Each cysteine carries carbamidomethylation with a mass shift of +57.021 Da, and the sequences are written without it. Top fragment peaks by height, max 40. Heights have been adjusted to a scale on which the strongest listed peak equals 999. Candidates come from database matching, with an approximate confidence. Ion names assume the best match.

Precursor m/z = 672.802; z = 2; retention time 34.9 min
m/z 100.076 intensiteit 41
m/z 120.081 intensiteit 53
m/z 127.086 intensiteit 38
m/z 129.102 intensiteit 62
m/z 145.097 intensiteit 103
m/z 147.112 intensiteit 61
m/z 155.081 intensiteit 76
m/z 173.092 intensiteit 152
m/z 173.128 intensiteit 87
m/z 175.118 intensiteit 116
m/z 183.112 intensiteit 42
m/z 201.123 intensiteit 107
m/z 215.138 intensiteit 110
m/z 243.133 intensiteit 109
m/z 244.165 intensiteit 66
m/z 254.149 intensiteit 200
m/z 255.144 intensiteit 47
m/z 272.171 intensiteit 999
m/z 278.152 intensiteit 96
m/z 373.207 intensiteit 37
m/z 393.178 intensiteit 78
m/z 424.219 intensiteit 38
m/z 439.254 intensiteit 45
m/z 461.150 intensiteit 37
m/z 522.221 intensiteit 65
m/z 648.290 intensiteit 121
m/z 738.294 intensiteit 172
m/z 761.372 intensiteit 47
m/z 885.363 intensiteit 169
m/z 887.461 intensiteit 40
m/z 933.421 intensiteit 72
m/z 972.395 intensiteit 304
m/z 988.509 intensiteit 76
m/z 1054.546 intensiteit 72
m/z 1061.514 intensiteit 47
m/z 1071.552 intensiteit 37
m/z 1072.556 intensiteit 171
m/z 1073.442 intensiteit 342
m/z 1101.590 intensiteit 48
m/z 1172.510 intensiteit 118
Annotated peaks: immonium F 120.081, y1-H2O 129.102, a2 145.097, y1 147.112, b2-H2O 155.081, b2 173.092, internal TV-CO 173.128, internal TV-H2O 183.112, internal TV 201.123, a3 244.165, b3-H2O 254.149, y2 278.152, b4 373.207, y3 393.178, internal SEED 461.150, y4 522.221, y6 738.294, y7 885.363, y8 972.395, y9 1073.442, y10 1172.510
Peptide: ATVTSFSEEDMK
Probability: 99%
Modifications: none
Monoisotopic mass: 1343.5915 Da
Matched intensity: 52%
Backbone bonds with an ion: 9 of 11
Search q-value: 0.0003
From protein: Uncharacterized protein LOC116307204 isoform X1 (LOC116307204, A0A6P8J5M8)

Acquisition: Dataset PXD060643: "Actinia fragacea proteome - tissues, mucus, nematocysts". Sample species: Actinia fragacea. Recorded for this sample: material: nematocysts; extract: SDT buffer protein extract, trypsin digest. Cleaved with trypsin. What were the spectra measured on? Q Exactive HF.